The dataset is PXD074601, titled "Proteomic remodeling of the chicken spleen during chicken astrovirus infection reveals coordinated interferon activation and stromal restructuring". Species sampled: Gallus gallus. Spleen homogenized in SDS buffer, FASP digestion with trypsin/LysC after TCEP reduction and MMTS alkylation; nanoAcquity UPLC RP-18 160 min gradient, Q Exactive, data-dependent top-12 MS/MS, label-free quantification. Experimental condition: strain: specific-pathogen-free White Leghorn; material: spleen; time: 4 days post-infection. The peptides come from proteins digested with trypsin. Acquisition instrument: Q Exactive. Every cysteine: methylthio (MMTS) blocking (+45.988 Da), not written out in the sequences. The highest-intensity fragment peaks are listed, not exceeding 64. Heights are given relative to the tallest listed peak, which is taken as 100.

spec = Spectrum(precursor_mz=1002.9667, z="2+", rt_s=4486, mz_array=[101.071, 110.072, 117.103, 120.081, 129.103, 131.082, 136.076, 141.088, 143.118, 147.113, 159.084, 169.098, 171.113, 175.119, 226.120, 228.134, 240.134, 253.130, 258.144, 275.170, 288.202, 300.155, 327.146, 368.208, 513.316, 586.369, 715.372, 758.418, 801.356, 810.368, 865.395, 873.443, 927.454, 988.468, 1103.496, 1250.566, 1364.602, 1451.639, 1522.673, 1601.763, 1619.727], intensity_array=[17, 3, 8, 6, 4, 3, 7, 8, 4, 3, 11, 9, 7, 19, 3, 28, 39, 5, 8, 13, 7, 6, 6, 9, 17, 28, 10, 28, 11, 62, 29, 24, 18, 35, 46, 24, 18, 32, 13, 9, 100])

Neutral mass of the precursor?
2003.919 Da = 2 × (m/z − 1.00728).

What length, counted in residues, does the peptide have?
It has 19 residues.

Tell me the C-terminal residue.
Residue: arginine (R).

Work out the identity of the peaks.
1619.73: y15, 810.37: y15^2, 1103.50: y10, 240.13: b3-18, 988.47: y9, 1451.64: y13, 865.40: y16-18^2, 586.37: y5, 758.42: y7, 228.13: internal-VQ, 873.44: y8, 1250.57: y11, 175.12: y1, 1364.60: y12, 101.07: Imm-Q, 1522.67: y14, 801.36: y15-18^2, 169.10: internal-PA, 258.14: b3, 288.20: y2, 120.08: Imm-F, 131.08: a2, 226.12: internal-QP

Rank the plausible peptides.
GTVQPASNFN(deam)DDGDAQVLR
Confidence in the match: 99%

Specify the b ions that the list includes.
b3.

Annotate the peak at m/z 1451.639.
m/z 1451.639, ion y13, the last 13 residues (SNFNDDGDAQVLR), charge 1+.

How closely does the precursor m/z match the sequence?
Calculated m/z 1002.9665 implies an error of +0.2 ppm.